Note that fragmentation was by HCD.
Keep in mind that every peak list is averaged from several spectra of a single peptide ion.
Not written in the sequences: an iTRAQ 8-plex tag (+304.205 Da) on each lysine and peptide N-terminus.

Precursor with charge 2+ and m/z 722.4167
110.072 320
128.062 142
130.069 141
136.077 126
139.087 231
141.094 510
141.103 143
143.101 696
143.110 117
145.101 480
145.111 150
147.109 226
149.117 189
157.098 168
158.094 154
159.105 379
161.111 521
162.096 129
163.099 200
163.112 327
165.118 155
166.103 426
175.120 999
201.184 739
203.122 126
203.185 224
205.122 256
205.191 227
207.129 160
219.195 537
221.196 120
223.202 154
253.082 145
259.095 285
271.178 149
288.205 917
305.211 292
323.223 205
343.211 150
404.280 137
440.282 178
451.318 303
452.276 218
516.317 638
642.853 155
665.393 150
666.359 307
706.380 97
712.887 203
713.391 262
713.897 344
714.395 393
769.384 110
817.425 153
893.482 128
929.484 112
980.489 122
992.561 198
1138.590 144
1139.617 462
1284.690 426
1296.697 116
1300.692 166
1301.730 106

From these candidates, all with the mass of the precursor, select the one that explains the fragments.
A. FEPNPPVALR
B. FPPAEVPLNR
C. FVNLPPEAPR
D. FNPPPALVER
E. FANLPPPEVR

Option C.

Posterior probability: 99%
Ions assigned: 158.09 (y1-NH3+) | 175.12 (y1+) | 305.21 (cleaved tag) | 343.21 (y3+) | 452.28 (b1+) | 665.39 (b3+) | 666.36 (y6+) | 713.90 (p-NH3++) | 714.40 (p-NH3++ M+1) | 893.48 (y8+) | 992.56 (y9+)